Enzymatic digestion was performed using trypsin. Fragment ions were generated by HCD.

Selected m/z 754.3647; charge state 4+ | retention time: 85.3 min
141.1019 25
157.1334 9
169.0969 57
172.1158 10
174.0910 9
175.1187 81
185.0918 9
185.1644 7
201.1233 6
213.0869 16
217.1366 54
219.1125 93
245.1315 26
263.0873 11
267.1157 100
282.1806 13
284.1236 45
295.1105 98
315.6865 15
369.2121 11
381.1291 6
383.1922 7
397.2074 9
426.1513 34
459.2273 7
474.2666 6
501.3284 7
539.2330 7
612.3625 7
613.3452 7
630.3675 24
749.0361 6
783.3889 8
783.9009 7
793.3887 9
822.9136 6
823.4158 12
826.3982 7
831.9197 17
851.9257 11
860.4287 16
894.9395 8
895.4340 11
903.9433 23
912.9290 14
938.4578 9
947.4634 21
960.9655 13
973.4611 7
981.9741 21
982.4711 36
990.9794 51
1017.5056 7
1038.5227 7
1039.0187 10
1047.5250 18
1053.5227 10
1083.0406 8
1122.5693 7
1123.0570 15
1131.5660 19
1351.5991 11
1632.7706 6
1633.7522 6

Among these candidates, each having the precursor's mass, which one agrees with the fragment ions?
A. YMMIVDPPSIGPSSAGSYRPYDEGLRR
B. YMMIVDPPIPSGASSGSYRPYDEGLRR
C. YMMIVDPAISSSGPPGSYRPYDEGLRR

The answer is C.

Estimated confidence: 99%
Peak identities:
- 141.1019: internal-PA-CO
- 169.0969: internal-PA
- 175.1187: y1
- 185.0918: internal-DP-CO
- 201.1233: internal-IS
- 213.0869: internal-DP
- 217.1366: internal-MI-CO
- 245.1315: internal-MI
- 263.0873: internal-MM
- 267.1157: a2
- 282.1806: internal-PAI
- 284.1236: internal-DPA
- 295.1105: b2
- 315.6865: y5²⁺
- 369.2121: internal-PAIS
- 383.1922: internal-VDPA
- 397.2074: internal-DPAI
- 426.1513: b3
- 459.2273: internal-MIVD
- 501.3284: y4
- 539.2330: b4
- 612.3625: y5-H2O
- 613.3452: y5-NH3
- 630.3675: y5
- 783.3889: y13²⁺
- 822.9136: y14-H2O²⁺
- 831.9197: y14²⁺
- 851.9257: y15-NH3²⁺
- 860.4287: y15²⁺
- 894.9395: y16-H2O²⁺
- 895.4340: y16-NH3²⁺
- 903.9433: y16²⁺
- 938.4578: y17-H2O²⁺
- 947.4634: y17²⁺
- 981.9741: y18-H2O²⁺
- 982.4711: y18-NH3²⁺
- 990.9794: y18²⁺
- 1038.5227: y19-H2O²⁺
- 1039.0187: y19-H2O²⁺ M+1
- 1047.5250: y19²⁺
- 1083.0406: y20²⁺
- 1122.5693: y21-H2O²⁺
- 1123.0570: y21-NH3²⁺
- 1131.5660: y21²⁺